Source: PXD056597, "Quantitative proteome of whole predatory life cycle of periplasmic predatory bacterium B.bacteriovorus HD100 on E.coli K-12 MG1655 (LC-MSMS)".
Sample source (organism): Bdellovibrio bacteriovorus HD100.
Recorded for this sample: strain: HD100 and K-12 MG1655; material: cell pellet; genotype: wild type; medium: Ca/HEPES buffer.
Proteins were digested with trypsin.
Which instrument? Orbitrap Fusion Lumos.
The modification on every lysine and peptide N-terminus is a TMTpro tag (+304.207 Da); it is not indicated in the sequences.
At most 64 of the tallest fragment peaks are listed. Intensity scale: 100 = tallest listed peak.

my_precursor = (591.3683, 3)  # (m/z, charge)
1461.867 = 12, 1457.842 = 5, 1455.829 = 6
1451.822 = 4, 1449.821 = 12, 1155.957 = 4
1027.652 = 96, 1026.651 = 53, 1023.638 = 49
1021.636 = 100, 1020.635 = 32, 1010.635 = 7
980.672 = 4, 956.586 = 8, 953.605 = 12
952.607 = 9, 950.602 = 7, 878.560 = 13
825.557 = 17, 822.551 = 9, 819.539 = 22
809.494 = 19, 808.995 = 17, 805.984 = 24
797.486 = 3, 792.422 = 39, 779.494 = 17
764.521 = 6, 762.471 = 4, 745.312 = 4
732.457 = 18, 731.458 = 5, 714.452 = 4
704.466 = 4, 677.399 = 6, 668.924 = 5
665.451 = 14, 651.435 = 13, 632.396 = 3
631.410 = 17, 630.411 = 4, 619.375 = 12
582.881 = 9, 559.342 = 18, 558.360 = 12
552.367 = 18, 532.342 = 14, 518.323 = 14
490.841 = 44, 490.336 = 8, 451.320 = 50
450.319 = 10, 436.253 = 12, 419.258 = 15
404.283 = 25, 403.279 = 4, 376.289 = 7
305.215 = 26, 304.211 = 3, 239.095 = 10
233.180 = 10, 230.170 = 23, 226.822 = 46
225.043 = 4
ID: MIQDPKK (confidence 75%)
Observed mass: 1771.083 Da
Identified fragments:
305.215 tag ion
436.253 b1
451.320 y1
490.841 y3²⁺
668.924 y6²⁺
677.399 b3
792.422 b4
980.672 y3